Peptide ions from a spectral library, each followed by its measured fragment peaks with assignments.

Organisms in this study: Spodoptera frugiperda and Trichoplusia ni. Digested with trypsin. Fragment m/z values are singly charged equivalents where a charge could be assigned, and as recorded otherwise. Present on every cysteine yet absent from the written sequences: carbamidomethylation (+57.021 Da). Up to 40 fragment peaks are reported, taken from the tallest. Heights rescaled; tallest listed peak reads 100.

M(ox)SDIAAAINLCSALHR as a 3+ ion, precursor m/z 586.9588
x=1083.576 rel=10 ann=y9
x=973.521 rel=24
x=970.489 rel=43 ann=y8
x=858.485 rel=8
x=856.447 rel=23 ann=y7
x=835.420 rel=17
x=743.362 rel=50 ann=y6
x=729.452 rel=11
x=676.295 rel=9 ann=b7
x=612.300 rel=8 ann=b7-CH4SO
x=583.332 rel=28 ann=y5
x=499.301 rel=9
x=350.102 rel=16 ann=b3
x=316.150 rel=9 ann=internal SDI
x=312.179 rel=12 ann=y2
x=260.197 rel=10
x=244.093 rel=10
x=235.075 rel=19 ann=b2
x=231.098 rel=72
x=229.118 rel=10
x=228.134 rel=13
x=214.119 rel=12 ann=internal AAA
x=207.080 rel=8 ann=a2
x=201.124 rel=29
x=200.140 rel=9
x=199.181 rel=15
x=185.129 rel=10
x=183.149 rel=15
x=175.119 rel=36 ann=y1
x=173.129 rel=100
x=159.092 rel=44
x=157.134 rel=8
x=147.113 rel=19
x=143.082 rel=12
x=136.076 rel=17
x=133.043 rel=8 ann=imm C(cam)
x=130.087 rel=10
x=129.103 rel=17
x=120.081 rel=29
x=110.072 rel=30 ann=imm H
Probability: 0.99

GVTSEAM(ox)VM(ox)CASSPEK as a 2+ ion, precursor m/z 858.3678
x=1394.602 rel=17 ann=y13-CH4SO
x=1330.594 rel=9
x=1307.559 rel=12 ann=y12-CH4SO
x=1243.542 rel=18
x=1242.520 rel=14 ann=y11
x=1178.518 rel=53 ann=y11-CH4SO
x=1171.480 rel=14 ann=y10
x=1114.521 rel=33
x=1107.481 rel=34 ann=y10-CH4SO
x=1043.483 rel=17
x=1024.444 rel=36 ann=y9
x=960.447 rel=30 ann=y9-CH4SO
x=925.375 rel=47 ann=y8
x=861.377 rel=40 ann=y8-CH4SO
x=778.340 rel=43 ann=y7
x=618.312 rel=21 ann=y6
x=547.273 rel=36 ann=y5
x=460.241 rel=44 ann=y4
x=456.210 rel=11 ann=b5-H2O
x=400.256 rel=14
x=373.209 rel=100 ann=y3
x=355.200 rel=10 ann=y3-H2O
x=330.114 rel=10
x=327.167 rel=22 ann=b4-H2O
x=309.156 rel=12
x=300.120 rel=22
x=288.121 rel=13 ann=internal SEA
x=276.157 rel=10 ann=y2
x=258.145 rel=38 ann=b3
x=240.134 rel=19 ann=b3-H2O
x=227.103 rel=18 ann=internal PE
x=219.080 rel=14 ann=internal AM(ox)
x=217.082 rel=13 ann=internal SE
x=213.124 rel=13
x=189.087 rel=19 ann=internal TS
x=171.077 rel=33 ann=internal TS-H2O
x=157.097 rel=49 ann=b2
x=147.113 rel=26 ann=y1
x=130.087 rel=11 ann=y1-NH3
x=129.102 rel=77 ann=a2
Probability: 0.99

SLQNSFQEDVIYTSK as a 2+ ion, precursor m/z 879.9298
x=1430.674 rel=10 ann=y12
x=1229.608 rel=15 ann=y10
x=1149.556 rel=12
x=1137.512 rel=19
x=1082.538 rel=15 ann=y9
x=1073.511 rel=56
x=1065.510 rel=14 ann=y9-NH3
x=1009.515 rel=56
x=954.478 rel=20 ann=y8
x=945.515 rel=28
x=862.368 rel=58
x=825.434 rel=14 ann=y7
x=765.349 rel=16
x=710.408 rel=11 ann=y6
x=661.293 rel=26
x=611.340 rel=29 ann=y5
x=510.234 rel=10
x=498.256 rel=64 ann=y4
x=480.247 rel=11 ann=y4-H2O
x=421.135 rel=12
x=363.165 rel=10 ann=internal SFQ
x=347.171 rel=36
x=335.192 rel=45 ann=y3
x=330.140 rel=16 ann=internal QNS
x=329.183 rel=13 ann=b3
x=313.113 rel=11
x=277.156 rel=10 ann=internal IY
x=243.109 rel=21 ann=internal QN
x=234.145 rel=36 ann=y2
x=232.140 rel=100
x=226.082 rel=17
x=219.113 rel=13
x=201.123 rel=35 ann=b2
x=175.119 rel=26
x=174.055 rel=11
x=173.129 rel=87 ann=a2
x=147.113 rel=23 ann=y1
x=136.076 rel=17 ann=imm Y
x=129.103 rel=20 ann=y1-H2O
x=120.081 rel=44 ann=imm F
Probability: 0.99

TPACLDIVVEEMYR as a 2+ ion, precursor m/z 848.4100
x=1727.967 rel=12
x=1497.704 rel=30 ann=y12
x=1426.670 rel=30 ann=y11
x=1380.668 rel=16
x=1266.640 rel=30 ann=y10
x=1251.624 rel=12
x=1153.554 rel=48 ann=y9
x=1136.596 rel=100
x=1038.531 rel=41 ann=y8
x=940.474 rel=22
x=925.446 rel=38 ann=y7
x=826.380 rel=28 ann=y6
x=598.266 rel=14 ann=y4
x=430.175 rel=14 ann=b4
x=344.146 rel=14
x=329.127 rel=19 ann=internal PAC
x=296.196 rel=19
x=274.122 rel=18 ann=internal CL
x=270.145 rel=23 ann=b3
x=252.135 rel=16 ann=b3-H2O
x=246.128 rel=29 ann=internal CL-CO
x=229.118 rel=23 ann=internal LD
x=216.098 rel=13
x=215.139 rel=34
x=201.124 rel=26 ann=internal LD-CO
x=199.108 rel=34 ann=b2
x=197.129 rel=31
x=187.144 rel=23
x=175.119 rel=58 ann=y1
x=173.128 rel=16
x=171.113 rel=31 ann=a2
x=169.134 rel=14
x=169.097 rel=15 ann=internal PA
x=147.113 rel=20
x=136.076 rel=62 ann=imm Y
x=133.043 rel=13 ann=imm C(cam)
x=130.086 rel=13
x=129.103 rel=22
x=120.081 rel=34
x=110.072 rel=13
Probability: 0.99

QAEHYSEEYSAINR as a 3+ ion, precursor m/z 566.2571
x=1312.653 rel=7
x=1013.544 rel=18
x=1006.463 rel=7
x=957.359 rel=12 ann=b8-NH3
x=956.373 rel=10 ann=b8-H2O
x=852.419 rel=7 ann=y7
x=828.315 rel=9 ann=b7-NH3
x=827.329 rel=9 ann=b7-H2O
x=810.306 rel=6
x=801.462 rel=27
x=723.379 rel=22 ann=y6
x=699.273 rel=10 ann=b6-NH3
x=698.287 rel=10 ann=b6-H2O
x=681.263 rel=7
x=680.279 rel=7
x=612.241 rel=12 ann=b5-NH3
x=584.247 rel=7
x=560.316 rel=58 ann=y5
x=473.284 rel=30 ann=y4
x=462.272 rel=11
x=449.178 rel=19 ann=b4-NH3
x=448.194 rel=9 ann=b4-H2O
x=421.183 rel=8
x=402.246 rel=23 ann=y3
x=300.121 rel=21
x=289.162 rel=12 ann=y2
x=282.108 rel=7
x=272.135 rel=15 ann=y2-NH3
x=229.118 rel=12
x=213.087 rel=8
x=201.123 rel=21
x=185.092 rel=8
x=175.119 rel=24 ann=y1
x=159.077 rel=6 ann=internal SA
x=147.113 rel=10
x=136.076 rel=100 ann=imm Y
x=131.082 rel=7 ann=internal SA-CO
x=130.087 rel=7
x=129.102 rel=15
x=110.072 rel=18 ann=imm H
Probability: 0.99